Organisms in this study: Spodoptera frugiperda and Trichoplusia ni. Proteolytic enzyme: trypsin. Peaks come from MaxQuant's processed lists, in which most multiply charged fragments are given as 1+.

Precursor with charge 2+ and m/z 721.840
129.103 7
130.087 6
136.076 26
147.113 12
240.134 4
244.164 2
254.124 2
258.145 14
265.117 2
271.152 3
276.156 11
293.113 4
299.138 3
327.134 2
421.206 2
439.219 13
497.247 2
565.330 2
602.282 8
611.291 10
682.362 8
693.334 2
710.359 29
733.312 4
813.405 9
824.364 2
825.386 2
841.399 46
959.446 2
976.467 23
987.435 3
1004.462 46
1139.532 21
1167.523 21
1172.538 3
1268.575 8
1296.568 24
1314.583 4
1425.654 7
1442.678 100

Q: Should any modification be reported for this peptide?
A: Modifications to report: none.

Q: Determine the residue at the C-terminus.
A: Lysine (K)

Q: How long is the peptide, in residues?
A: 11 amino acid residues.

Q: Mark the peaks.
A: 129.103 [y1-H2O]; 130.087 [y1-NH3]; 136.076 [imm Y]; 147.113 [y1]; 254.124 [b2-NH3]; 258.145 [y2-H2O]; 265.117 [int. YE-CO]; 271.152 [b2]; 276.156 [y2]; 293.113 [int. YE]; 299.138 [int. YY-CO]; 327.134 [int. YY]; 421.206 [b7++]; 439.219 [y3]; 497.247 [b4]; 602.282 [y4]; 611.291 [b5]; 682.362 [a6]; 693.334 [b6-NH3]; 710.359 [b6]; 813.405 [a7]; 841.399 [b7]; 976.467 [a8]; 987.435 [b8-NH3]; 1004.462 [b8]; 1139.532 [a9]; 1167.523 [b9]; 1172.538 [y9]; 1268.575 [a10]; 1296.568 [b10]; 1442.678 [prec]

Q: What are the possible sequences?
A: RNPENVMYYEK - 99%

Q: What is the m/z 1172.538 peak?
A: m/z 1172.538 = y9; the last 9 residues (PENVMYYEK), charge 1+.

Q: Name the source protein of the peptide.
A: N-alpha-acetyltransferase 15, NatA auxiliary subunit-like isoform X1 (LOC113500141, A0A7E5W8V7, Trichoplusia ni), residues 252 to 262.

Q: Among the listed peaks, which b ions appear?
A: b2, b4, b5, b6, b7, b8, b9 and b10.